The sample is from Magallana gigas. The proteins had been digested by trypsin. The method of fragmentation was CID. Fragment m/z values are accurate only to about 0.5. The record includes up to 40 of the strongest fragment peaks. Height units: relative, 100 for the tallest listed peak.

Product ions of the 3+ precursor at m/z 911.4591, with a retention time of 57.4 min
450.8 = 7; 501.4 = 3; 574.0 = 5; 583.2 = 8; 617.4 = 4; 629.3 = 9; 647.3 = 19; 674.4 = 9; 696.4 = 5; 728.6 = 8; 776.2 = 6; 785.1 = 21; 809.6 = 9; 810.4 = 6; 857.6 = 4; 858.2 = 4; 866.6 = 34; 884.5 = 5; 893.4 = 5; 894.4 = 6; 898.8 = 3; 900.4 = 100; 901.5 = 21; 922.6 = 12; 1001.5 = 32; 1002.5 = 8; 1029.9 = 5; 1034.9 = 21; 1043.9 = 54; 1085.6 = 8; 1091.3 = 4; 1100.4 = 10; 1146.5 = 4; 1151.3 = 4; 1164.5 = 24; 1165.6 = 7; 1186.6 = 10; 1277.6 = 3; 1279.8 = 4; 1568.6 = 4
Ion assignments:
450.8	y8^2
501.4	y9^2
583.2	y10^2
617.4	y5
629.3	b6-H2O
647.3	b6
674.4	y6
728.6	b14^2
785.1	b15^2
857.6	b16-H2O^2
866.6	b16^2
900.4	y8
901.5	y8 M+1
1001.5	y9
1002.5	y9 M+1
1029.9	b19^2
1034.9	y19-H2O^2 or y19-NH3^2
1043.9	y19^2
1091.3	y20-H2O^2
1100.4	y20^2
1146.5	y10-H2O
1151.3	b22^2
1164.5	y10
1165.6	y10 M+1
1277.6	y11
1279.8	b24^2
Suggested sequence: ATDM[Oxidation]VIPGNGKLELIYTPEGGQEQR
Reliability: fairly high
PTMs: oxidation on M4
Molecular formula: C117H190N32O41S
Calculated mass: 2731.3487 Da
Precursor mass error: +2.5 ppm
Intensity explained: 83%
Bonds covered: 10 of 24
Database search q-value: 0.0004